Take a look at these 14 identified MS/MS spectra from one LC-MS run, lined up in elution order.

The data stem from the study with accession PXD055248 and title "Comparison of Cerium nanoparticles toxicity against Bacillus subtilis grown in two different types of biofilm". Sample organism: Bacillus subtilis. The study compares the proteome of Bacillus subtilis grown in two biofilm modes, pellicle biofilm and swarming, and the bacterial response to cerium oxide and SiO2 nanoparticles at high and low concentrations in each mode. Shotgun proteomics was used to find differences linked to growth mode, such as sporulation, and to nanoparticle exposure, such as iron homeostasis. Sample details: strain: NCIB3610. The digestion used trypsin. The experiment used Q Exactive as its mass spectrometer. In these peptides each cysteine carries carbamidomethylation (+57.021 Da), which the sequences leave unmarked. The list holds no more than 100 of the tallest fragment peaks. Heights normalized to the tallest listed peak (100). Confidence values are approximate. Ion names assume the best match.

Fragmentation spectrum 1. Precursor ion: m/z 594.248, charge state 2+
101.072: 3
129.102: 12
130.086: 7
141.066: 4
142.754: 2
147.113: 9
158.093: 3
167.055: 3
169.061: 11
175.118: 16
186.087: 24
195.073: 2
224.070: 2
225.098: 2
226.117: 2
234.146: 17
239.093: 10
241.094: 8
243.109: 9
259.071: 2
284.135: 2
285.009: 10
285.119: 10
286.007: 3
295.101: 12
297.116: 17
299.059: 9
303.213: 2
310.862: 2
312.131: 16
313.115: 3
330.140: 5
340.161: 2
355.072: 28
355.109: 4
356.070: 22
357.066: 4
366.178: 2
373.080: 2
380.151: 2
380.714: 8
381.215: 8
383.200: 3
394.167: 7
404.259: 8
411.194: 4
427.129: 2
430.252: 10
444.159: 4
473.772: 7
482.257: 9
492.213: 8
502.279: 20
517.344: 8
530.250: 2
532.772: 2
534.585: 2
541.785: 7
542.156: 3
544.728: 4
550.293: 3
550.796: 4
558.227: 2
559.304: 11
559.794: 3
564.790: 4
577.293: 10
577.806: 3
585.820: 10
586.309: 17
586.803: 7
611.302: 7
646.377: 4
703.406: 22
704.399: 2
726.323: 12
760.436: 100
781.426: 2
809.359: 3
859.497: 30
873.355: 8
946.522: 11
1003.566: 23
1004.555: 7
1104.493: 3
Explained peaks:
- y1 +K, 147.113
- y2 +S, 234.146
- y3 +F, 381.215
- y4 +T, 482.257
- y5 +E, 611.302
- y6 +D, 726.323
- y7 +M[Oxidation], 873.355
- y1-H2O, 129.102
- y1-NH3, 130.086
- y8-H2O^2+, 492.213
- b2-H2O, 169.061
- b3-H2O, 297.116
- b4-H2O, 444.159
- immonium Q, 101.072
Best candidate: EGQM[Oxidation]DETFSK (0.99)
PTMs: oxidation on M4
Theoretical neutral mass: 1186.4812 Da
Bonds covered: 7 of 9
Residues the ladder does not order: E1-Q3
Likely also present: ANGSVGGEITKR (2+), giving y1 175.118, b2 186.087, b3 243.109, y2 303.213, b4 330.140, y3 404.259, y4 517.344, y6 703.406, y8 859.497

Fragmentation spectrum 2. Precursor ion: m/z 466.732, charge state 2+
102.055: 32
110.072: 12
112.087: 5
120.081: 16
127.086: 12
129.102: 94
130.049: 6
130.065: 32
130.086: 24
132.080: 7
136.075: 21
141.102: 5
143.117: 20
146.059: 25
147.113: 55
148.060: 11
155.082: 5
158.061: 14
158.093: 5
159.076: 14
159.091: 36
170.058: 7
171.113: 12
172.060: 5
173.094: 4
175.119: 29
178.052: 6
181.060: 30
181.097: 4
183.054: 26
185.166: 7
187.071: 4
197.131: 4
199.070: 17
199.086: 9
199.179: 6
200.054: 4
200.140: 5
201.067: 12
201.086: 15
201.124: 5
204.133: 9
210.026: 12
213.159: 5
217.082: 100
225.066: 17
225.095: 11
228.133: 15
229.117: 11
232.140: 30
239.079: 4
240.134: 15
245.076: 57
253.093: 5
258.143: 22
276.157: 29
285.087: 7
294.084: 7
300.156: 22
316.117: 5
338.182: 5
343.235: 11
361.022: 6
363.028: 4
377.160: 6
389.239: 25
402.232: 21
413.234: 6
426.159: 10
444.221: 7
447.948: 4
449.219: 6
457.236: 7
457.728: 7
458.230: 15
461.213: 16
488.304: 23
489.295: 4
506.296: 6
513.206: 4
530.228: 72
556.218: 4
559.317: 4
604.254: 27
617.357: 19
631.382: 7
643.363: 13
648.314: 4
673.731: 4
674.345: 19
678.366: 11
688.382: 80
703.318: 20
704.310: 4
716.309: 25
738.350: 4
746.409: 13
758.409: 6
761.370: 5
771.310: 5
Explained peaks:
- y1 +K, 147.113
- y2 +E, 276.157
- y3 +I, 389.239
- y4 +V, 488.304
- y5 +E, 617.357
- y6 +A, 688.382
- b2 +DE, 245.076
- b3 +A, 316.117
- y1-H2O, 129.102
- y1-NH3, 130.086
- y2-H2O, 258.143
- a2, 217.082
- parent-H2O^2+, 457.728
- internal-AEV, 300.156
- immonium E, 102.055
Best candidate: DEAEVIEK (0.99)
PTMs: none
Theoretical neutral mass: 931.4498 Da
Bonds covered: 6 of 7
Residues the ladder does not order: D1-E2

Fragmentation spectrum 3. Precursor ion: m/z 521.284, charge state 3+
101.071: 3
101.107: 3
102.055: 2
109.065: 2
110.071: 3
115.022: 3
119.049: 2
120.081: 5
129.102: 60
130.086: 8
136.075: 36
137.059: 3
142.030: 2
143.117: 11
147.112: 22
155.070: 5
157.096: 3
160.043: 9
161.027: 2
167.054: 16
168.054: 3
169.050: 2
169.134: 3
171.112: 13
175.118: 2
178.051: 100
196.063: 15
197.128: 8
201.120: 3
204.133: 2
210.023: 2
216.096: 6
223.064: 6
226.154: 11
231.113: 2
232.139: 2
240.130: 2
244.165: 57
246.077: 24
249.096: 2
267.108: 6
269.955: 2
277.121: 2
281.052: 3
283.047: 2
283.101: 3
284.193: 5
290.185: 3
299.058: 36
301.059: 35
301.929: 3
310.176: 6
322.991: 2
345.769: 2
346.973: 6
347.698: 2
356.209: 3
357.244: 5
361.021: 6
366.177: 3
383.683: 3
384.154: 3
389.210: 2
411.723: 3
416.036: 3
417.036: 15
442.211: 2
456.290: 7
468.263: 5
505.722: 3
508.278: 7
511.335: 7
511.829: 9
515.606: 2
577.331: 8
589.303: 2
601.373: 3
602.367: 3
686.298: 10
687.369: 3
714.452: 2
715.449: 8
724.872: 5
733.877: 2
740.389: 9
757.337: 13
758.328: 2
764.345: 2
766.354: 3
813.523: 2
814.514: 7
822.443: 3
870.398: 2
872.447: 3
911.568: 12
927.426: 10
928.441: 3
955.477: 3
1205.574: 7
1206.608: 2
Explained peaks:
- y1 +K, 147.112
- y2 +P, 244.165
- y3 +I, 357.244
- y5 +GY, 577.331
- y6 +Y, 740.389
- y8 +SQ, 955.477
- y12^2+, 724.872
- b4, 508.278
- b6^2+ +VS, 347.698
- b7 +Q, 822.443
- b7^2+, 411.723
- b10 +YGY, 1205.574
- y1-H2O, 129.102
- y1-NH3, 130.086
- y2-H2O, 226.154
- parent-NH3^3+, 515.606
- internal-YGY, 384.154
- immonium Q, 101.071
- immonium K, 101.107
- immonium E, 102.055
- immonium H, 110.071
- immonium Y, 136.075
Best candidate: LKEHVSQYGYIPK (0.99)
PTMs: none
Theoretical neutral mass: 1560.8300 Da
Bonds covered: 9 of 12
Residues the ladder does not order: K2-H4, G9-Y10

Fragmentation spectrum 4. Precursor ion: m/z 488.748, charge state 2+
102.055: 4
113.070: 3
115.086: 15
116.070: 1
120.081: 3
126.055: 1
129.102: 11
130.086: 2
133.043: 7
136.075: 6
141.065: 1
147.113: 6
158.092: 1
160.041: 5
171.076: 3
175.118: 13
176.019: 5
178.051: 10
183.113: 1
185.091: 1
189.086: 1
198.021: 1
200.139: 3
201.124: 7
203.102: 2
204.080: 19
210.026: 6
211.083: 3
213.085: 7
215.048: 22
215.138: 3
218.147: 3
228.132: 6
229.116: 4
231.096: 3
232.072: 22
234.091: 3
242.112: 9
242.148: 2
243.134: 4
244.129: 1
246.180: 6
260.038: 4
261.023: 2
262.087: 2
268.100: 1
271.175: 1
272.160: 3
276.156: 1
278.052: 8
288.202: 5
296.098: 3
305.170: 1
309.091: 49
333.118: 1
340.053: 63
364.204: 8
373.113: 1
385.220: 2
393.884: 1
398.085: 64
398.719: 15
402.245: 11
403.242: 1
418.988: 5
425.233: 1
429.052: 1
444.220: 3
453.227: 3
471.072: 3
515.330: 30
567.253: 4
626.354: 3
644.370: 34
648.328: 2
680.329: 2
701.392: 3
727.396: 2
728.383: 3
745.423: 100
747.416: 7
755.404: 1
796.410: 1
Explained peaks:
- y1 +R, 175.118
- y2 +I, 288.202
- y3 +N, 402.245
- y4 +L, 515.330
- y5 +E, 644.370
- y6 +T, 745.423
- y7^2+ +C, 453.227
- b2 +AC, 232.072
- b3 +T, 333.118
- y1-NH3, 158.092
- y2-NH3, 271.175
- y3-NH3, 385.220
- y5-H2O, 626.354
- y6-NH3, 728.383
- y6-H2O^2+, 364.204
- y7-H2O^2+, 444.220
- a2, 204.080
- immonium E, 102.055
- immonium C(cam), 133.043
Best candidate: ACTELNIR (0.99)
PTMs: only the fixed ones
Theoretical neutral mass: 975.4808 Da
Bonds covered: 7 of 7
Residues the ladder does not order: none

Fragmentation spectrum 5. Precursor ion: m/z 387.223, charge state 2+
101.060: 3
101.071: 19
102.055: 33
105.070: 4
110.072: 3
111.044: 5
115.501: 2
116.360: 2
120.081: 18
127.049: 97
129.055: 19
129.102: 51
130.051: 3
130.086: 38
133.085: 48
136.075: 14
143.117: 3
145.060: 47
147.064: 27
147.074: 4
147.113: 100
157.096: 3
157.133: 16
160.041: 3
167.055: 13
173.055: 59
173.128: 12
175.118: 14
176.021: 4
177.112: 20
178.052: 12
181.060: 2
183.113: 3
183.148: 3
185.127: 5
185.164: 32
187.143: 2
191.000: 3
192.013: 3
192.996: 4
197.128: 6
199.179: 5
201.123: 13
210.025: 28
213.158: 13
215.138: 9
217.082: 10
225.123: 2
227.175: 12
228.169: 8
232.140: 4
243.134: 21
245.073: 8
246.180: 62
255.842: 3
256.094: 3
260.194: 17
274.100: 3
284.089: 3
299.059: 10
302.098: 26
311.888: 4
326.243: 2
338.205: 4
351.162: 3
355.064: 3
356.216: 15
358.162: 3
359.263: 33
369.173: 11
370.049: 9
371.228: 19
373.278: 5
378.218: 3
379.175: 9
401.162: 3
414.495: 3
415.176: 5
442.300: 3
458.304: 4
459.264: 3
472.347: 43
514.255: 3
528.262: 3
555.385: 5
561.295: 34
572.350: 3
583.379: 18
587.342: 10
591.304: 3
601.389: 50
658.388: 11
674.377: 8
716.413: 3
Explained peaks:
- y1 +K, 147.113
- y2 +L, 260.194
- y3 +I, 373.278
- y4 +V, 472.347
- y5 +E, 601.389
- b2 +DG, 173.055
- b3 +E, 302.098
- b4 +V, 401.162
- b5 +I, 514.255
- y1-H2O, 129.102
- y1-NH3, 130.086
- y4-NH3^2+, 228.169
- y5-H2O, 583.379
- b3-H2O, 284.089
- a2, 145.060
- a3, 274.100
- parent-H2O^2+, 378.218
- internal-VIL, 326.243
- immonium E, 102.055
Best candidate: DGEVILK (0.95)
PTMs: none
Theoretical neutral mass: 772.4331 Da
Bonds covered: 5 of 6
Residues the ladder does not order: D1-G2

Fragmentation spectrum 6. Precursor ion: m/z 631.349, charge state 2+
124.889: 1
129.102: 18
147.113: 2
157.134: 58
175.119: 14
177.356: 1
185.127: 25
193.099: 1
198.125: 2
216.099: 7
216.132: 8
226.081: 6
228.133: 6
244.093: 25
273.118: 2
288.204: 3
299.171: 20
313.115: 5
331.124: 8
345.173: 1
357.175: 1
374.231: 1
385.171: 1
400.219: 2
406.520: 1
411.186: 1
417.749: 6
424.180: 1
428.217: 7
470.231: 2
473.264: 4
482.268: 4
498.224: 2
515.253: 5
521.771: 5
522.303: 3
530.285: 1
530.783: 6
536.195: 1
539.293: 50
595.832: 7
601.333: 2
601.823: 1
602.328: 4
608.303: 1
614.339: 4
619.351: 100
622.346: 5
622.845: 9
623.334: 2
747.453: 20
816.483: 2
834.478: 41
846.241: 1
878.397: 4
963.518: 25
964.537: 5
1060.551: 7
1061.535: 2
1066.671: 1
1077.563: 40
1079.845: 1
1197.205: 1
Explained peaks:
- y1 +R, 175.119
- y2 +I, 288.204
- y4 +SF, 522.303
- y5 +P, 619.351
- y6 +K, 747.453
- y6^2+, 374.231
- y7 +S, 834.478
- y7^2+, 417.749
- y8 +E, 963.518
- y8^2+, 482.268
- y9 +N, 1077.563
- y9^2+, 539.293
- y10^2+ +I, 595.832
- b2 +AI, 185.127
- b3 +N, 299.171
- b4 +E, 428.217
- b5 +S, 515.253
- y5-NH3, 602.328
- y7-H2O, 816.483
- y8-H2O^2+, 473.264
- y9-NH3, 1060.551
- y9-H2O^2+, 530.285
- y9-NH3^2+, 530.783
- b4-NH3, 411.186
- b5-NH3, 498.224
- a2, 157.134
- a4, 400.219
- parent-H2O^2+, 622.346
- parent-NH3^2+, 622.845
- internal-NE-CO, 216.099
- internal-NE-H2O, 226.081
- internal-IN, 228.133
- internal-NE, 244.093
- internal-NES-H2O, 313.115
- internal-NES, 331.124
- internal-INE, 357.175
Best candidate: AINESKPSFIR (0.99)
PTMs: none
Theoretical neutral mass: 1260.6826 Da
Bonds covered: 9 of 10
Residues the ladder does not order: S8-F9

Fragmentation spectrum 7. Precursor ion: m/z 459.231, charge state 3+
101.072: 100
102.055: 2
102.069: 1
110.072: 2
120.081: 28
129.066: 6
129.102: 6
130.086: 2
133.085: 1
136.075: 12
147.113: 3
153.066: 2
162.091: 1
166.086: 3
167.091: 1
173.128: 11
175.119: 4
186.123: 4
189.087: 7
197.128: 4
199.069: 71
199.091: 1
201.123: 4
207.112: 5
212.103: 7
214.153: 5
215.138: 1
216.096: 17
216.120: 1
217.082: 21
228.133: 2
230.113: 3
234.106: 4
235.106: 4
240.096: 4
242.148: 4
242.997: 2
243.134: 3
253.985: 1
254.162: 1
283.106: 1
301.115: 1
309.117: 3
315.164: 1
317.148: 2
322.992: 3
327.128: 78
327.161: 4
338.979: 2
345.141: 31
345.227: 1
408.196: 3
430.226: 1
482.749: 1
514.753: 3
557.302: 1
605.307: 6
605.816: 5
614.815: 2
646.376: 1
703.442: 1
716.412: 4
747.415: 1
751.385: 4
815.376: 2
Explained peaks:
- y1 +R, 175.119
- y3 +VA, 345.227
- y7, 815.376
- y7^2+, 408.196
- y9^2+ +NV, 514.753
- y11^2+ +SI, 614.815
- b2 +FS, 235.106
- y5-CH4SO, 557.302
- y7-CH4SO, 751.385
- y9-CH4SO^2+, 482.749
- a2, 207.112
- immonium E, 102.055
- immonium H, 110.072
- immonium F, 120.081
Best candidate: FSINVGHM[Oxidation]EVAR (0.85)
PTMs: oxidation on M8
Theoretical neutral mass: 1374.6714 Da
Bonds covered: 6 of 11
Residues the ladder does not order: N4-V5, G6-E9, V10-A11

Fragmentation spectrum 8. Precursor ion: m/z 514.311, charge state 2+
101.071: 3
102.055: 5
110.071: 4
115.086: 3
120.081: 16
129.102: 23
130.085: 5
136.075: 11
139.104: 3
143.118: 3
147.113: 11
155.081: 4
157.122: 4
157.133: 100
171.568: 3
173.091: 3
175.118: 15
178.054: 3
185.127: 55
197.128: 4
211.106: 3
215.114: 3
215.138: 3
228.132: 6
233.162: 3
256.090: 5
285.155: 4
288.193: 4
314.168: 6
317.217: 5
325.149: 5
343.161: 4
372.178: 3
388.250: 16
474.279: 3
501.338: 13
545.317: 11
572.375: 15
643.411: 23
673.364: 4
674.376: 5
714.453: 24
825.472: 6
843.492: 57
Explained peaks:
- y1 +K, 147.113
- y3 +GI, 317.217
- y4 +A, 388.250
- y5 +I, 501.338
- y6 +A, 572.375
- y7 +A, 643.411
- y8 +A, 714.453
- y9 +E, 843.492
- b2 +AI, 185.127
- b3 +E, 314.168
- y1-H2O, 129.102
- y1-NH3, 130.085
- y9-H2O, 825.472
- a2, 157.133
- internal-EAAA, 343.161
- immonium E, 102.055
Best candidate: AIEAAAIAGIK (0.99)
PTMs: none
Theoretical neutral mass: 1026.6073 Da
Bonds covered: 8 of 10
Residues the ladder does not order: A1-I2, G9-I10

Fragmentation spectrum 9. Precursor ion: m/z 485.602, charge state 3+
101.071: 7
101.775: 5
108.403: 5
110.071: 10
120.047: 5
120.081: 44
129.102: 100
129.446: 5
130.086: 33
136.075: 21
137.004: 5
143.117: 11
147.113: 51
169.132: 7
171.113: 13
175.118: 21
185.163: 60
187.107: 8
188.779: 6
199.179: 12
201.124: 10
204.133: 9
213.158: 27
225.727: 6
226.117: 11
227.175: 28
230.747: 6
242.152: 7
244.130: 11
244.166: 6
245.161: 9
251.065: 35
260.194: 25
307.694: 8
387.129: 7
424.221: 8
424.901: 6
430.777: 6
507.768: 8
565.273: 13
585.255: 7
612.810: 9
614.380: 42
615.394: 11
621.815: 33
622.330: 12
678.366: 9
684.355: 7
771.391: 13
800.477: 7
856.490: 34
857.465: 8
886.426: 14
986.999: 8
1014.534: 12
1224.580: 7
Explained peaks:
- y1 +K, 147.113
- y3 +NY, 424.221
- y6 +SFI, 771.391
- y7 +D, 886.426
- y8 +K, 1014.534
- y8^2+, 507.768
- y9^2+ +D, 565.273
- y10^2+ +L, 621.815
- y11^2+ +L, 678.366
- b2 +VL, 213.158
- y1-H2O, 129.102
- y1-NH3, 130.086
- y10-H2O^2+, 612.810
- a2, 185.163
- immonium F, 120.081
- immonium Y, 136.075
Best candidate: VLLDKDSFINYK (0.99)
PTMs: none
Theoretical neutral mass: 1453.7817 Da
Bonds covered: 8 of 11
Residues the ladder does not order: S7-I9, N10-Y11

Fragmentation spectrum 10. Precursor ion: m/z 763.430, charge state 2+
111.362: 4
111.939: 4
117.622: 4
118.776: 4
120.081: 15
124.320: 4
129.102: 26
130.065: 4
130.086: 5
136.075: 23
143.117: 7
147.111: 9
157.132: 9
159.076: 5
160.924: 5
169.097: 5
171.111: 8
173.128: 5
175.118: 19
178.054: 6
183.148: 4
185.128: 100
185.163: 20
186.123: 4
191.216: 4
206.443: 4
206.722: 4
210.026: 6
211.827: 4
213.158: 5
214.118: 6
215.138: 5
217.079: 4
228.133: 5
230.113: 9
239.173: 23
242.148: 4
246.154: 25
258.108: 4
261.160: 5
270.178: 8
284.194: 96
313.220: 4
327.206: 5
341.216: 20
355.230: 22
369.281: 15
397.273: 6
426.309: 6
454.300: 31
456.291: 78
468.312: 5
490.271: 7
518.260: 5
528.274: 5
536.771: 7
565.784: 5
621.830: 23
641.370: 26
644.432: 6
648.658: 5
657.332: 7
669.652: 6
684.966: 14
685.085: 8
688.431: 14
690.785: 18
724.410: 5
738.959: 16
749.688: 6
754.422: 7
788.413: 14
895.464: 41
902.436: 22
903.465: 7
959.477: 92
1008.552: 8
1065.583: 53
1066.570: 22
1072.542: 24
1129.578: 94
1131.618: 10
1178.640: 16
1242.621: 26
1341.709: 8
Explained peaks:
- y1 +R, 175.118
- y2 +A, 246.154
- y4 +PI, 456.291
- y6 +GQ, 641.370
- y7 +M[Oxidation], 788.413
- y8 +N, 902.436
- y9 +G, 959.477
- y10 +L, 1072.542
- y10^2+, 536.771
- y11 +G, 1129.578
- y12^2+ +I, 621.830
- y13 +V, 1341.709
- b2 +IA, 185.128
- b3 +V, 284.194
- b4 +I, 397.273
- b5 +G, 454.300
- y7-CH4SO, 724.410
- y9-CH4SO, 895.464
- y10-CH4SO, 1008.552
- y10-NH3^2+, 528.274
- a2, 157.132
- a4, 369.281
- parent-H2O^2+, 754.422
- internal-AV-CO, 143.117
- internal-AV, 171.111
- internal-VI-CO, 185.163
- internal-VI, 213.158
- internal-GLG, 228.133
- internal-VIG, 270.178
- internal-AVIG, 341.216
Best candidate: IAVIGLGNM[Oxidation]GQPIAR (0.99)
PTMs: oxidation on M9
Theoretical neutral mass: 1524.8446 Da
Bonds covered: 11 of 14
Residues the ladder does not order: I1-A2, G10-Q11, P12-I13

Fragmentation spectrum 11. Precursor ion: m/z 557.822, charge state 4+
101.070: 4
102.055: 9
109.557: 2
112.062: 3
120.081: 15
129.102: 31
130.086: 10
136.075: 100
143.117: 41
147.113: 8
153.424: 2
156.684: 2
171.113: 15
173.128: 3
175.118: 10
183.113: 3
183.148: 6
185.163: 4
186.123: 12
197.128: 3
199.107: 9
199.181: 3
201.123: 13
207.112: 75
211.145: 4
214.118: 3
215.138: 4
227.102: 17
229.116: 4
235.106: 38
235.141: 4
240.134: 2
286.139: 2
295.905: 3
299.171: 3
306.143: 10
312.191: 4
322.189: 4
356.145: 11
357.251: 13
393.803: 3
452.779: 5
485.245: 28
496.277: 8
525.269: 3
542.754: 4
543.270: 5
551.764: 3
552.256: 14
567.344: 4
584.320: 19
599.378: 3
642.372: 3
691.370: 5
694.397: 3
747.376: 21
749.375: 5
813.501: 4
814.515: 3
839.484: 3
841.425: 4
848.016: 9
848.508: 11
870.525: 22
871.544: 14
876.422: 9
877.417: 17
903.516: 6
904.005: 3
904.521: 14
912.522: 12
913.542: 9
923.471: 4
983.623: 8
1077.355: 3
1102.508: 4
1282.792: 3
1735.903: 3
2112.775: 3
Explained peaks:
- y1 +K, 147.113
- y3 +PI, 357.251
- y5 +NK, 599.378
- y7 +TL, 813.501
- y8 +G, 870.525
- y9 +I, 983.623
- y16^2+, 848.016
- y17^2+ +E, 912.522
- b2 +AY, 235.106
- b3 +A, 306.143
- y1-H2O, 129.102
- y1-NH3, 130.086
- y16-NH3^2+, 839.484
- y17-H2O^2+, 903.516
- y17-NH3^2+, 904.005
- a2, 207.112
- internal-VEG, 286.139
- internal-GLQ, 299.171
- immonium Q, 101.070
- immonium E, 102.055
- immonium Y, 136.075
Best candidate: AYAVEGDKIGLQIGTLNKPIK (0.90)
PTMs: none
Theoretical neutral mass: 2227.2576 Da
Bonds covered: 10 of 20
Residues the ladder does not order: A1-Y2, G6-Q12, T15-L16, N17-K18, P19-I20

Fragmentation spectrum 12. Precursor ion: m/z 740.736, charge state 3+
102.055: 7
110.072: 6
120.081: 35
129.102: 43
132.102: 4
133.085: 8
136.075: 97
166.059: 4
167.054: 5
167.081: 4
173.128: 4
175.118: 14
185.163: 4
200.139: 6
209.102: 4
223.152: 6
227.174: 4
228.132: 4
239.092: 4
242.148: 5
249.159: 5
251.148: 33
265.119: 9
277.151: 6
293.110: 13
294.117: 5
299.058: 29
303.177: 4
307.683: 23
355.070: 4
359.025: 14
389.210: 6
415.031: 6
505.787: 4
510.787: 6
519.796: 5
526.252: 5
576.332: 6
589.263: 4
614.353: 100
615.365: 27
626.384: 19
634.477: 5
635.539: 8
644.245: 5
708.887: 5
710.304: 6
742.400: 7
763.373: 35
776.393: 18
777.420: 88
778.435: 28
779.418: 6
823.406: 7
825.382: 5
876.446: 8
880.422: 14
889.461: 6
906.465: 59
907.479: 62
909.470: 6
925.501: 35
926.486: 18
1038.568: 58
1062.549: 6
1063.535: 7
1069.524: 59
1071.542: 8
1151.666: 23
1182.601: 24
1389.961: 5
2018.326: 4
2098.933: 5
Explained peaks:
- y1 +R, 175.118
- y2 +Q, 303.177
- y5 +PTI, 614.353
- y5^2+, 307.683
- y6 +Y, 777.420
- y6^2+, 389.210
- y7 +E, 906.465
- y8 +Y, 1069.524
- y9 +L, 1182.601
- b6, 626.384
- b9 +DPS, 925.501
- b10 +I, 1038.568
- b10^2+, 519.796
- b11 +L, 1151.666
- b11^2+, 576.332
- y8-H2O^2+, 526.252
- b9-H2O, 907.479
- b10-H2O^2+, 510.787
- internal-IL, 227.174
- internal-IQ, 242.148
- internal-LY-CO, 249.159
- internal-YE-CO, 265.119
- internal-LY, 277.151
- internal-YE, 293.110
- immonium E, 102.055
- immonium Y, 136.075
Best candidate: KLEAALDPSILYEYPTIQR (0.99)
PTMs: none
Theoretical neutral mass: 2219.1838 Da
Bonds covered: 9 of 18
Residues the ladder does not order: K1-L6, D7-S9, P15-I17

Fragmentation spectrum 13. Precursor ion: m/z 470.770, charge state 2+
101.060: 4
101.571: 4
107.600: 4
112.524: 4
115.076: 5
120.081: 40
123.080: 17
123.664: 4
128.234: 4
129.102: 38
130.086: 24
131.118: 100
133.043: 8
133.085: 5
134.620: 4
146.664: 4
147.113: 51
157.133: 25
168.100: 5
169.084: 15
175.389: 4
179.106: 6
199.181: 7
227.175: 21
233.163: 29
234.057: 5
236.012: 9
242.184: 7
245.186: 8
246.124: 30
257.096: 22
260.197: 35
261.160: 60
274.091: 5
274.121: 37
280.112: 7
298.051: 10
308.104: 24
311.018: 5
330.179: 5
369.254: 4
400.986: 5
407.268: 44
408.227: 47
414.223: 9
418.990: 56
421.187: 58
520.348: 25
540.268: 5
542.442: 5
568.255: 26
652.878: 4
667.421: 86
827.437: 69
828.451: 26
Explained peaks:
- y1 +K, 147.113
- y2 +I, 260.197
- y3 +F, 407.268
- y4 +I, 520.348
- y5 +F, 667.421
- y6 +C, 827.437
- y6^2+, 414.223
- b2 +LC, 274.121
- b3 +F, 421.187
- y1-H2O, 129.102
- y1-NH3, 130.086
- y2-H2O, 242.184
- a2, 246.124
- internal-FI-CO, 233.163
- internal-FI, 261.160
- internal-CF-CO, 280.112
- internal-CF, 308.104
- internal-FIF, 408.227
- internal-CFIF, 568.255
- immonium F, 120.081
- immonium C(cam), 133.043
Best candidate: LCFIFIK (0.99)
PTMs: only the fixed ones
Theoretical neutral mass: 939.5252 Da
Bonds covered: 6 of 6
Residues the ladder does not order: none

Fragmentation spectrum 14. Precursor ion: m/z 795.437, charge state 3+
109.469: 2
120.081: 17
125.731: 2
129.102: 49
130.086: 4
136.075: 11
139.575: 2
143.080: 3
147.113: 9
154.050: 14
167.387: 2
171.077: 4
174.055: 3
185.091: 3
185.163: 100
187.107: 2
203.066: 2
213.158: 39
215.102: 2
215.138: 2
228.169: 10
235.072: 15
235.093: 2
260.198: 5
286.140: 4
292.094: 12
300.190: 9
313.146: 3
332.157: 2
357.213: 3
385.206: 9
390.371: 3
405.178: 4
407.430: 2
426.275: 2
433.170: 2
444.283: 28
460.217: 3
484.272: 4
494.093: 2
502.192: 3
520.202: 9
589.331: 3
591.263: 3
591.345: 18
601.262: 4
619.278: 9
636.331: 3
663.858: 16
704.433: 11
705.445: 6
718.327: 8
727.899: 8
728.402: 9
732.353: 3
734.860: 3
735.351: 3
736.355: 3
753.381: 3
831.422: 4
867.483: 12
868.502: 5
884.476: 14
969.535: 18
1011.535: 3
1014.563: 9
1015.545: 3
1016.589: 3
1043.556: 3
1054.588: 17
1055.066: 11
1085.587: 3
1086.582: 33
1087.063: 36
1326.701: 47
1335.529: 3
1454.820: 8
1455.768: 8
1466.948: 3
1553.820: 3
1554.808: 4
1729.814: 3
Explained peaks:
- y1 +K, 147.113
- y2 +I, 260.198
- y4 +PS, 444.283
- y5 +F, 591.345
- y6 +I, 704.433
- y7 +Y, 867.483
- y8 +F, 1014.563
- y9 +A, 1085.587
- y12 +PSG, 1326.701
- y12^2+, 663.858
- y13 +K, 1454.820
- y13^2+, 727.899
- y16^2+ +DVV, 884.476
- y18^2+ +GL, 969.535
- y20^2+ +SM[Oxidation], 1086.582
- b2 +LV, 213.158
- b3 +S, 300.190
- b7, 732.353
- b8 +V, 831.422
- y1-H2O, 129.102
- y1-NH3, 130.086
- y4-H2O, 426.275
- a2, 185.163
- internal-PS, 185.091
- internal-VS, 187.107
- internal-DV, 215.102
- internal-VK, 228.169
- internal-SM[Oxidation], 235.072
- internal-GLD, 286.140
- internal-SM[Oxidation]G, 292.094
- internal-PSGA, 313.146
- internal-FPS, 332.157
- internal-GLDV, 385.206
- internal-SM[Oxidation]GL, 405.178
- internal-M[Oxidation]GLD, 433.170
- internal-PSGAF, 460.217
- immonium F, 120.081
- immonium Y, 136.075
- y13^2+ isotope, 728.402
Best candidate: LVSM[Oxidation]GLDVVKPSGAFYIFPSIK (0.99)
PTMs: oxidation on M4
Theoretical neutral mass: 2383.2861 Da
Bonds covered: 16 of 21
Residues the ladder does not order: L1-V2, G5-L6, P11-G13, P19-S20